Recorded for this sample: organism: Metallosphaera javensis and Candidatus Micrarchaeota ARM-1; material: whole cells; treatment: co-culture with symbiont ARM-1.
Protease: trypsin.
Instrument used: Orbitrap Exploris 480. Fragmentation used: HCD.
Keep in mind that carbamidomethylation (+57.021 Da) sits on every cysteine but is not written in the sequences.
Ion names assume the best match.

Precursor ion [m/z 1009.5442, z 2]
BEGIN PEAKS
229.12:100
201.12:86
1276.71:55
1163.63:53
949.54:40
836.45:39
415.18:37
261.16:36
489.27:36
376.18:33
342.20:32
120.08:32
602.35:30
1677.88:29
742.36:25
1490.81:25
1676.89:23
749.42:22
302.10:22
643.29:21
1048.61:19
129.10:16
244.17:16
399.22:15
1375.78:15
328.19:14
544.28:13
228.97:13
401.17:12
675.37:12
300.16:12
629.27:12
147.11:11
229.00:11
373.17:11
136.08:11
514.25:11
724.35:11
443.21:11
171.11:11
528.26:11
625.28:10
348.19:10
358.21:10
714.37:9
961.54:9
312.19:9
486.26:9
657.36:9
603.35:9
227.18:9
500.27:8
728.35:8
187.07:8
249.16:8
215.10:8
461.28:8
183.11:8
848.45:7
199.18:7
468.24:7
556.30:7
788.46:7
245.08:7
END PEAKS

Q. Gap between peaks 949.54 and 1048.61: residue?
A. The difference is 99.07, which corresponds to valine (V), residue mass 99.07.

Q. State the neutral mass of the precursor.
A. 2017.074 Da, the result of (m/z minus 1.00728) times 2.

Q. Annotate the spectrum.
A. 147.11: y1 | 261.16: y2 | 376.18: y3 | 489.27: y4 | 602.35: y5 | 749.42: y6 | 836.45: y7 | 949.54: y8 | 1048.61: y9 | 1163.63: y10 | 1276.71: y11 | 1375.78: y12 | 1490.81: y13 | 1676.89: y15 | 229.12: b2 | 342.20: b3 | 399.22: b4 | 528.26: b5 | 643.29: b6 | 742.36: b7 | 129.10: y1-H2O | 625.28: b6-H2O | 724.35: b7-H2O | 201.12: a2 | 500.27: a5 | 714.37: a7 | 171.11: internal LG | 187.07: internal GE | 199.18: internal LL-CO | 215.10: internal DV | 227.18: internal LL | 245.08: internal ED | 300.16: internal LGE | 302.10: internal GED | 328.19: internal DVI | 348.19: internal LSF | 401.17: internal GEDV | 415.18: internal LGED | 461.28: internal LSFL | 120.08: imm F | 1677.88: y15 isotope

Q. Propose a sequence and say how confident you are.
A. DLLGEDVIDVLSFLLDNK (probable)

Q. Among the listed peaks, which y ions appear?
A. y1, y2, y3, y4, y5, y6, y7, y8, y9, y10, y11, y12, y13 and y15.

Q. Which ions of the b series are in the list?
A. b2, b3, b4, b5, b6 and b7.